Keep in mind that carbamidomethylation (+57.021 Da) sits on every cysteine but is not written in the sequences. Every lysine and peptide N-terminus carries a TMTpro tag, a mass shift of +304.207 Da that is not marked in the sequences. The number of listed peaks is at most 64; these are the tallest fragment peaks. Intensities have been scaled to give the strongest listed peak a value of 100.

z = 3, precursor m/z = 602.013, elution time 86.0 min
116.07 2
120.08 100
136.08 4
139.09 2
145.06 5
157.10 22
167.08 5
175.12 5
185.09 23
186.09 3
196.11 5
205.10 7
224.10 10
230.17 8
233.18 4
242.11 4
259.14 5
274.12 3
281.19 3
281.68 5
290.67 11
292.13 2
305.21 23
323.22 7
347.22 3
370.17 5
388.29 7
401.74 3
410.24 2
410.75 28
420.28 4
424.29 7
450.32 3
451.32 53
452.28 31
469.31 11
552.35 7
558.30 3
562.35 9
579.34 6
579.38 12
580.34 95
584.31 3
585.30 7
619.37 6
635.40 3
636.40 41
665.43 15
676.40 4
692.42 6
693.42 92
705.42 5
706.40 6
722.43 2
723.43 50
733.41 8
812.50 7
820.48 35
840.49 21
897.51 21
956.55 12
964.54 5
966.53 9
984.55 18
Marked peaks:
mz,ion
120.08,immonium F
580.34,b2
693.42,b3
451.32,y1
723.43,y4
636.40,y3
820.48,y5
452.28,b1
410.75,y5++
185.09,int(SP)
305.21,cleaved tag
157.10,int(SP-CO)
897.51,b5
840.49,b4
984.55,b6
665.43,a3
956.55,a6
579.38,y2
224.10,int(GSP-H2O)
966.53,b6-H2O
562.35,y2-NH3
424.29,a1
552.35,a2
812.50,a4
205.10,int(FG)
706.40,y4-NH3
619.37,y3-NH3
167.08,int(SP-H2O)
281.68,y2-NH3++
145.06,int(GS)
370.17,int(PSGQ)
964.54,y7
705.42,y4-H2O
676.40,b3-NH3
242.11,int(GSP)
274.12,int(FGS-H2O)
186.09,int(GQ)
401.74,y5-H2O++
292.13,int(FGS)
Rank 1: FQLFGSPSGQK
Match confidence: 99%
Lower-ranked matches: none found
Chemical formula: C71[13C]14H132N16[15N]4O22
Theoretical neutral mass: 1803.0176 Da
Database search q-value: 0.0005
Protein match: Lactotransferrin (LTF, P02788)
Precursor neutral mass: 1803.017 Da
Order taken from the database: none

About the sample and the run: Material from Homo sapiens was analysed. Protease: trypsin. The instrument was Orbitrap Exploris 480, and the fragmentation method was HCD.